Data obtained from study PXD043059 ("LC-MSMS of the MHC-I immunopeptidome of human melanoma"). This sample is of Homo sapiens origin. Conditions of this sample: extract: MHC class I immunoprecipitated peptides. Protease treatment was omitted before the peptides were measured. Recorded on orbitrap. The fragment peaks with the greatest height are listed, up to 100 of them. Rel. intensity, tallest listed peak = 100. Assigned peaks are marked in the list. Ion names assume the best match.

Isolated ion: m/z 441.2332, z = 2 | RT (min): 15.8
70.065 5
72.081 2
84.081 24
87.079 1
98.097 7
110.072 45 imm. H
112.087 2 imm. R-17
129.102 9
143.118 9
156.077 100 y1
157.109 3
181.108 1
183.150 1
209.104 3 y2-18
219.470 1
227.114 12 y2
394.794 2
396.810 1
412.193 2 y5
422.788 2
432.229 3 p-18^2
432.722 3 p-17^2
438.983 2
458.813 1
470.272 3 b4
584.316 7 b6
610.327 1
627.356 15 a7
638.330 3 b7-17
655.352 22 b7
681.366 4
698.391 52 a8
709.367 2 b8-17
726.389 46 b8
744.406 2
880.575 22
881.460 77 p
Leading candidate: RIAEGGAAH - very high
PTMs: none; Elemental formula: C36H60N14O12; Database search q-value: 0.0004; Source protein: Protein scribble homolog (SCRIB, Q14160); Residues: 896-904; Species: Homo sapiens